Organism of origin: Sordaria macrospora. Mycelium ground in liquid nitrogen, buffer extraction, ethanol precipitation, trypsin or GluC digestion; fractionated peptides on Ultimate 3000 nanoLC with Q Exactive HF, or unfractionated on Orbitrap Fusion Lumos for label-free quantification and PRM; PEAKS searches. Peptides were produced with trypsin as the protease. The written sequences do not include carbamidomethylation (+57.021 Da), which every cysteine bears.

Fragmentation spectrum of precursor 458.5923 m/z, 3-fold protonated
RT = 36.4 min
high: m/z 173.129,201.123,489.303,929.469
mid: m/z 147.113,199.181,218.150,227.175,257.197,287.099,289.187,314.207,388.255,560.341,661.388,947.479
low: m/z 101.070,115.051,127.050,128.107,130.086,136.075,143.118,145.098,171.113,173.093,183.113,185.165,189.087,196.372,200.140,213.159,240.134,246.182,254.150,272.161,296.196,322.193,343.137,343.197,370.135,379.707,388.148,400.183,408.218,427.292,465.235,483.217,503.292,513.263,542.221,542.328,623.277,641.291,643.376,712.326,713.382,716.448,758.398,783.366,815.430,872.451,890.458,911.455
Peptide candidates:
- TVIIGGGDTATVAAK, probability 99%
Explained intensity: 86%; Bonds covered: 11 of 14; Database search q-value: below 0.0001; Source protein: Phosphoglycerate kinase (SMACR_03048, A0A8S8ZW14); Organism: Sordaria macrospora; Measured neutral mass: 1372.755 Da; Residues the ladder does not order: T1-V2, G6-D8
Marked peaks:
y1	147.113
y2	218.150
y3	289.187
y3++	145.098
y4	388.255
y5	489.303
y6	560.341
y7	661.388
y10	890.458
y11	947.479
b2	201.123
b3	314.207
b4	427.292
b8	713.382
y1-NH3	130.086
y2-H2O	200.140
y3-NH3	272.161
y6-H2O	542.328
y7-H2O	643.376
y7-H2O++	322.193
y8-H2O	758.398
y8-H2O++	379.707
y9-H2O	815.430
y9-H2O++	408.218
y10-H2O	872.451
y11-H2O	929.469
y11-H2O++	465.235
b2-H2O	183.113
b3-H2O	296.196
a2	173.129
int GG	115.051
int IG-CO	143.118
int IG	171.113
int TA	173.093
int VI-CO	185.165
int II-CO	199.181
int VI	213.159
int II	227.175
int GGGD	287.099
int ATVA	343.197